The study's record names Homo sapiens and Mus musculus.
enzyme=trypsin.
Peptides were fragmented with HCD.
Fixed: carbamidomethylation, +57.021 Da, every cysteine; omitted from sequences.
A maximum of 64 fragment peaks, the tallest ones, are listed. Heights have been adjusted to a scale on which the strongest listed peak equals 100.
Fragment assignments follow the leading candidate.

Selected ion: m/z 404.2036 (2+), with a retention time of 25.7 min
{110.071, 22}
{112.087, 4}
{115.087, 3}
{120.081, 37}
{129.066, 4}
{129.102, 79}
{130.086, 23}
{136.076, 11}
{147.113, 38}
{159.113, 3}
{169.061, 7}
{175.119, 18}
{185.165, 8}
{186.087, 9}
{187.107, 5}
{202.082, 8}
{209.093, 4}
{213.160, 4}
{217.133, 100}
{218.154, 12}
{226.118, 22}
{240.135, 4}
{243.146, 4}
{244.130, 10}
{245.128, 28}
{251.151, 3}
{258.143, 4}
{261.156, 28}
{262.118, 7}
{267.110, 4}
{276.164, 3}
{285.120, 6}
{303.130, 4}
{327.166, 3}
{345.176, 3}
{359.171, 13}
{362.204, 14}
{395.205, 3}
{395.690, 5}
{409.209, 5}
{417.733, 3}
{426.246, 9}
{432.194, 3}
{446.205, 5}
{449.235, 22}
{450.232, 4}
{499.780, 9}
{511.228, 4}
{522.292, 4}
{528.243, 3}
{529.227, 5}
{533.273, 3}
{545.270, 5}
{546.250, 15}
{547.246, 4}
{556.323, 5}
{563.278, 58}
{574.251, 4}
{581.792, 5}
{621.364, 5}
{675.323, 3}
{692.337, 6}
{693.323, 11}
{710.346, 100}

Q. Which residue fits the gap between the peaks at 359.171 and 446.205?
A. The match is serine (S): gap 87.034, residue mass 87.032.

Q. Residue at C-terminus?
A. Lysine, symbol K.

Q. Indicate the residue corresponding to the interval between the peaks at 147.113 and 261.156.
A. With a residue mass of 114.043, asparagine (N) matches the gap of 114.043.

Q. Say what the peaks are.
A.
147.113: y1
261.156: y2
362.204: y3
449.235: y4
563.278: y5
710.346: y6
245.128: b2
359.171: b3
446.205: b4
547.246: b5
129.102: y1-H2O
130.086: y1-NH3
243.146: y2-H2O
244.130: y2-NH3
345.176: y3-NH3
545.270: y5-H2O
546.250: y5-NH3
692.337: y6-H2O
693.323: y6-NH3
217.133: a2
395.690: parent-NH3++
202.082: int(NS)
262.118: int(FN)
285.120: int(NST-H2O)
303.130: int(NST)
120.081: imm(F)

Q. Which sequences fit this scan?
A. {"PFNSTNK": 0.99}